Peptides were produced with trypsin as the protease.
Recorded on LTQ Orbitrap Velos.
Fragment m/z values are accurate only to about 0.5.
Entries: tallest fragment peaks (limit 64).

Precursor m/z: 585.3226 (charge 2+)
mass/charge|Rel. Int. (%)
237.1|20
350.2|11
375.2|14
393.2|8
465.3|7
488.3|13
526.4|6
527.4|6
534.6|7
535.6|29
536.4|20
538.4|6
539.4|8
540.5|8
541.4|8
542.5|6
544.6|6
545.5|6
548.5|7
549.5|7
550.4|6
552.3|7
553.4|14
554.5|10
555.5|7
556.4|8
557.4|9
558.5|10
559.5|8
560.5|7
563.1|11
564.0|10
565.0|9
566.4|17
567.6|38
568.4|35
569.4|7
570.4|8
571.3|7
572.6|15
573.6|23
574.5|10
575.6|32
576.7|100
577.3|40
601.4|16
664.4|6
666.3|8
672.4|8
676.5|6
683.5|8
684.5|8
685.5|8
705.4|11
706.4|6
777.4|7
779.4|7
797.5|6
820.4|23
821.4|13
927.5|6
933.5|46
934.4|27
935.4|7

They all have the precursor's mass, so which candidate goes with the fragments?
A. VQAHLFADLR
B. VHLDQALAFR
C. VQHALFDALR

Option: B; peptide: VHLDQALAFR. Tally of matched b and y ions: 2 for A, 11 for B and 2 for C.

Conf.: 99%
Interpreted peaks:
- 393.2: y3
- 577.3: y5
- 705.4: y6
- 820.4: y7
- 933.5: y8
- 237.1: b2
- 350.2: b3
- 465.3: b4
- 664.4: b6
- 777.4: b7
- 375.2: y3-H2O
- 488.3: y4-H2O
- 576.7: prec-H2O 2+
- 706.4: y6 iso1
- 821.4: y7 iso1
- 934.4: y8 iso1